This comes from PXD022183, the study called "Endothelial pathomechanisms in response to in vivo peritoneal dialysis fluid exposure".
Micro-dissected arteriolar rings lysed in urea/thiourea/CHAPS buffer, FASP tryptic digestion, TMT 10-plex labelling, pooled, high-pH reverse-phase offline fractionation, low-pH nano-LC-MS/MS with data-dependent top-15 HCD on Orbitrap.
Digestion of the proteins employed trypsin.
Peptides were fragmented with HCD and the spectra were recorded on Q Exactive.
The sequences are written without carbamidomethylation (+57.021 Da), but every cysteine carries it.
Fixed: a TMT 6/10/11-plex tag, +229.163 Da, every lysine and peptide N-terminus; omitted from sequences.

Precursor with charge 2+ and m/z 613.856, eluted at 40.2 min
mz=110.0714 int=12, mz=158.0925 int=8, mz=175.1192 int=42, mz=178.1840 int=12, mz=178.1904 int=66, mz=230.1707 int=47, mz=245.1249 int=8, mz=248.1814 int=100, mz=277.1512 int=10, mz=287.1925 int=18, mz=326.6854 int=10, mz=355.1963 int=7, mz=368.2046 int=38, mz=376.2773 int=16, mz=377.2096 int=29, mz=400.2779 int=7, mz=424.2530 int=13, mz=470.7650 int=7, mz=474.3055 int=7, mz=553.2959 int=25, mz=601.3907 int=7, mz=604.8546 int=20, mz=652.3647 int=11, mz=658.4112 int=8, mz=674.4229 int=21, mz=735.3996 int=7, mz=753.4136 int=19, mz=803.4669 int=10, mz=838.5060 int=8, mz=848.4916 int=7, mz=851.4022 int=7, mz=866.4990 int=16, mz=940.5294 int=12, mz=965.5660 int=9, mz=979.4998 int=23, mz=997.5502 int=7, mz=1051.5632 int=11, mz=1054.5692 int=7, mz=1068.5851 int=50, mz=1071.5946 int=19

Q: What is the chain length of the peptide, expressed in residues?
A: It contains 9 residues.

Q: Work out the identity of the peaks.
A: y1+ = 175.1192; y4+ = 474.3055; y6+ = 674.4229; y7+ = 803.4669; y8+ = 940.5294; y8++ = 470.7650; b1+ = 287.1925; b2+ = 424.2530; b3+ = 553.2959; b4+ = 652.3647; b4++ = 326.6854; b5+ = 753.4136; b5++ = 377.2096; b6+ = 866.4990; b7+ = 965.5660; y1-NH3+ = 158.0925; y2-NH3+ = 245.1249; b5-H2O+ = 735.3996; b5-H2O++ = 368.2046; b6-H2O+ = 848.4916; a6+ = 838.5060; p-H2O++ = 604.8546; immonium H = 110.0714; intact tag = 230.1707

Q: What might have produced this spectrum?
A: GHEVTLVSR (0.99)

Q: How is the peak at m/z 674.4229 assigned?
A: Ion y6+ is the peak at m/z 674.4229: the last 6 residues (VTLVSR), charge 1+.

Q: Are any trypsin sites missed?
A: No site was missed.

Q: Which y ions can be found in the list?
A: y1, y4, y6, y7 and y8.